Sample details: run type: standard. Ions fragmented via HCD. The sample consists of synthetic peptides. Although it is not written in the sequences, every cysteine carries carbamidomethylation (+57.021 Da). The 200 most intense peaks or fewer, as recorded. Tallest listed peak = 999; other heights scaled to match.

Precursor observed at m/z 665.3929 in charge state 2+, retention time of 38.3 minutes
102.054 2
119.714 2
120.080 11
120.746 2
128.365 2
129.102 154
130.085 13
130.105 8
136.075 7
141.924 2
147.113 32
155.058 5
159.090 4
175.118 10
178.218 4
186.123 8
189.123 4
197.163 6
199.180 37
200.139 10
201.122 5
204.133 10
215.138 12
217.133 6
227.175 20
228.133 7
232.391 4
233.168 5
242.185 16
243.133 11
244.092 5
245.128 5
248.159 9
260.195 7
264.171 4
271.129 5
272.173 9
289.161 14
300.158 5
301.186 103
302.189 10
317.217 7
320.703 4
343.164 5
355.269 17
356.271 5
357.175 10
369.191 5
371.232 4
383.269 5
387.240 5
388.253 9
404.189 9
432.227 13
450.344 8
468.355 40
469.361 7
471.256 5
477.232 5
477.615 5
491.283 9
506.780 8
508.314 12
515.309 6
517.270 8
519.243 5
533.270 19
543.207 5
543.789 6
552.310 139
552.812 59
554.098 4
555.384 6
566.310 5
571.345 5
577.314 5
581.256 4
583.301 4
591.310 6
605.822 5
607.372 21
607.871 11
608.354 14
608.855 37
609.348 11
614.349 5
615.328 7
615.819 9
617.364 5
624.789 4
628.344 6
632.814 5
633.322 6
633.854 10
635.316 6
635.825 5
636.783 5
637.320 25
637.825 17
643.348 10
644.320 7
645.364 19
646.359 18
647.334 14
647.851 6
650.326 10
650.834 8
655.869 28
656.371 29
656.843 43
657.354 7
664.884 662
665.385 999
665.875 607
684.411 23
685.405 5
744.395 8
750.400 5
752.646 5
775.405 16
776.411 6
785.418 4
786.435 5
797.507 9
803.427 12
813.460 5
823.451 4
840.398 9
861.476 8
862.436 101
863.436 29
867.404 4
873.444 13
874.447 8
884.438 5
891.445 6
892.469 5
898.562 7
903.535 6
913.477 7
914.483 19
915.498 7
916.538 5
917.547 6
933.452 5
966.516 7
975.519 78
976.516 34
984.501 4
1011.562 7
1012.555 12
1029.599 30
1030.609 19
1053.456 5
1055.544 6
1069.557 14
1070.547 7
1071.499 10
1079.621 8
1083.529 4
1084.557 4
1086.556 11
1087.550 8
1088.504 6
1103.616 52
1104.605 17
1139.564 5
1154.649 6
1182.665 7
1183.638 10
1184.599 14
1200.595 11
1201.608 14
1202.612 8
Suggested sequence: LLKISEITMPGK
Est. probability: 99%
Competing matches: n/a
Modifications: none; Elemental formula: C60H108N14O17S; Error: -1.9 ppm; Explained intensity: 27%; Cleavages seen: 11 of 11
Peaks accounted for: 102.054 is imm E, 129.102 is y1-H2O, 130.085 is y1-NH3, 130.105 is y1-H2O isotope, 147.113 is y1, 186.123 is y2-H2O, 199.180 is a2, 201.122 is internal-IS, 204.133 is y2, 215.138 is internal-IT, 227.175 is b2, 242.185 is internal-LK, 243.133 is internal-EI, 301.186 is y3, 302.189 is y3 isotope, 355.269 is b3, 356.271 is b3 isotope, 432.227 is y4, 450.344 is b4-H2O, 468.355 is b4, 469.361 is b4 isotope, 515.309 is b9++, 533.270 is y5, 543.789 is y10-NH3++, 552.310 is y10++, 552.812 is y10++ isotope, 555.384 is b5, 608.855 is y11++, 628.344 is y6-H2O, 646.359 is y6, 775.405 is y7, 776.411 is y7 isotope, 797.507 is b7, 862.436 is y8, 863.436 is y8 isotope, 898.562 is b8, 975.519 is y9, 976.516 is y9 isotope, 1029.599 is b9, 1030.609 is b9 isotope, 1103.616 is y10